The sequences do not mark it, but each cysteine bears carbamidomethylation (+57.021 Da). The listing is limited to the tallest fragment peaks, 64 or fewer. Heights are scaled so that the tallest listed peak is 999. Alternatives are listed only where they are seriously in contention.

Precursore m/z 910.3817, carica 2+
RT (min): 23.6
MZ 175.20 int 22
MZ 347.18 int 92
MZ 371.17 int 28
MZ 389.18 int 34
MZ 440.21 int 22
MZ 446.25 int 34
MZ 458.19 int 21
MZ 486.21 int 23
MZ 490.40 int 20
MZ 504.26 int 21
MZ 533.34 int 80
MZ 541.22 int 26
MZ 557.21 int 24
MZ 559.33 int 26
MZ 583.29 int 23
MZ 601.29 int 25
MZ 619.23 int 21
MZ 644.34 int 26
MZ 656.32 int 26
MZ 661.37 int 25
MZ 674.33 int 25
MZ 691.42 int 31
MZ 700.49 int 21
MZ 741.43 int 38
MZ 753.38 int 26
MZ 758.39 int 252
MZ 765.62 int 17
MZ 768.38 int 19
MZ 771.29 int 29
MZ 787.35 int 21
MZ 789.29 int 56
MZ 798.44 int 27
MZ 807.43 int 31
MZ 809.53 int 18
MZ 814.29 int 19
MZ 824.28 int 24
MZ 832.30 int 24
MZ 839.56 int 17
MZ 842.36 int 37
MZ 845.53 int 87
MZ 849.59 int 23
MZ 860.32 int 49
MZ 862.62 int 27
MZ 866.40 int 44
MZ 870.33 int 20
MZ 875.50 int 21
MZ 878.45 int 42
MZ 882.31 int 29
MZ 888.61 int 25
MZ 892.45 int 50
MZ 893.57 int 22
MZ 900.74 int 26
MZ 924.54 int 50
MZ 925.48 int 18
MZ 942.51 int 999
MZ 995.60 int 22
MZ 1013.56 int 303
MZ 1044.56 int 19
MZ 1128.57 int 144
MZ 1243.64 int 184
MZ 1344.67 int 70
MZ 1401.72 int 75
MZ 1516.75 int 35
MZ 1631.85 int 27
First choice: STDDGTDDAPSPQSVGDR
ID confidence: 99%
Modified residues: none
Mass error: -0.8 ppm
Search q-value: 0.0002
Observed mass: 1818.749 Da
Explained peaks: y1+ = 175.20; y3+ = 347.18; y4+ = 446.25; b5-H2O+ = 458.19; y5+ = 533.34; b6-H2O+ = 559.33; y6-NH3+ = 644.34; y6+ = 661.37; b7-H2O+ = 674.33; y7-NH3+ = 741.43; y7+ = 758.39; b8-H2O+ = 789.29; y8+ = 845.53; b9-H2O+ = 860.32; b9+ = 878.45; y9-H2O+ = 924.54; y9+ = 942.51; y10-H2O+ = 995.60; y10+ = 1013.56; b11-H2O+ = 1044.56; y11+ = 1128.57; y12+ = 1243.64; y13+ = 1344.67; y14+ = 1401.72; y15+ = 1516.75; y16+ = 1631.85

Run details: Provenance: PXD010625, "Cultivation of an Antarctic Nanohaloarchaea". Conditions of this sample: run type: fraction series; organism: Candidatus Nanohaloarchaeum antarcticus with Halorubrum lacusprofundi (enrichment co-culture); material: cells (whole cell protein extract); extract: SDS-PAGE gel slice, in-gel trypsin digest; fraction: gel slice 95-175 kDa. Digestion of the proteins employed trypsin. Measured on Orbitrap Fusion Lumos. Fragment masses are of low resolution, good to about 0.5 m/z.